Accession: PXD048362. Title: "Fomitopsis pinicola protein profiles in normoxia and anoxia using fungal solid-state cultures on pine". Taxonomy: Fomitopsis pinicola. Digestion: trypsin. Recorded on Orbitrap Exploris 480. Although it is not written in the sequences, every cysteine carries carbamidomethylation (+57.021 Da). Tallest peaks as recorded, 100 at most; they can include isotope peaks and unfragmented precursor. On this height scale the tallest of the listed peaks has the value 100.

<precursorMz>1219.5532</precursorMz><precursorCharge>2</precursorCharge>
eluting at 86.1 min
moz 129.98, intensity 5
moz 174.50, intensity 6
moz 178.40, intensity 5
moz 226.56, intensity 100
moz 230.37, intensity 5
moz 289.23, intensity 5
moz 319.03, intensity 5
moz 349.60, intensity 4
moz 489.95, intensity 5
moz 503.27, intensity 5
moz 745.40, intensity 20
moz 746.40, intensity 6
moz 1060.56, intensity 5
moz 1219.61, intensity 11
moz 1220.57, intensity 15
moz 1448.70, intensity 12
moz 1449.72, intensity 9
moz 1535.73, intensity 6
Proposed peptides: {"FSTDMTGYSPAGYVTDPTQMIR": "60%", "other": "40%"}
Measured neutral mass: 2437.092 Da
Ion assignments: 745.40 [y6] | 746.40 [y6 isotope] | 1060.56 [y9] | 1448.70 [y13] | 1535.73 [y14]